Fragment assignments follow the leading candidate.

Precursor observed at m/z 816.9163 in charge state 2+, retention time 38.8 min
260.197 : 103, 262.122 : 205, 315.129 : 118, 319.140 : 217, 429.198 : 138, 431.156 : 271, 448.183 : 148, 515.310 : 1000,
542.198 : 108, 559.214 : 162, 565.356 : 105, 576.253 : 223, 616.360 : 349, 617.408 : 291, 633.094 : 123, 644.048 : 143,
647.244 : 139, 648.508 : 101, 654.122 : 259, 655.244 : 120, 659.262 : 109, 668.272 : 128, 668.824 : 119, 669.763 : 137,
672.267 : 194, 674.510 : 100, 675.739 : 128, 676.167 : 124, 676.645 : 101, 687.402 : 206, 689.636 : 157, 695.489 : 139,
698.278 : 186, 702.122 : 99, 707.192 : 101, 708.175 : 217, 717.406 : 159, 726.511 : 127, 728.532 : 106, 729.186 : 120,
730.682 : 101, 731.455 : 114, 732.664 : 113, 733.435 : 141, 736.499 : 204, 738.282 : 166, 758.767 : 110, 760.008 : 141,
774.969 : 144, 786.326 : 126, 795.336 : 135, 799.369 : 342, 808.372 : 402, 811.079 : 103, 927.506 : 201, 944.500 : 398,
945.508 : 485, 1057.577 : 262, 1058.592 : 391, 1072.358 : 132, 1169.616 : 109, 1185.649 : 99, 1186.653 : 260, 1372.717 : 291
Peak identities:
260.197 y2
262.122 b2
315.129 internal-GEQ
319.140 b3
431.156 b4-NH3
448.183 b4
515.310 y5
559.214 b5-NH3
616.360 y6
687.402 y7
799.369 b7-H2O
944.500 y9
1057.577 y10
1185.649 y11
Assignment: FNGEQIQEATPGTLK (confidence 99%)
Mods: none; Calculated mass: 1631.8155 Da; Explained intensity: 32%; Bond coverage: 9 of 14; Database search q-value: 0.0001; Protein: Ubiquitin specific protease 39 isoform 2, putative (TGME49_294360, A0A125YRG5); Location: 373-387; Species: Toxoplasma gondii; Stretches of unproven order: F1-N2, Q7-E8, P11-T13, L14-K15

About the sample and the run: The sample originates from Toxoplasma gondii ME49. Sample details: extract: streptavidin enrichment of biotinylated proteins, in-gel tryptic digest. The protease here was trypsin.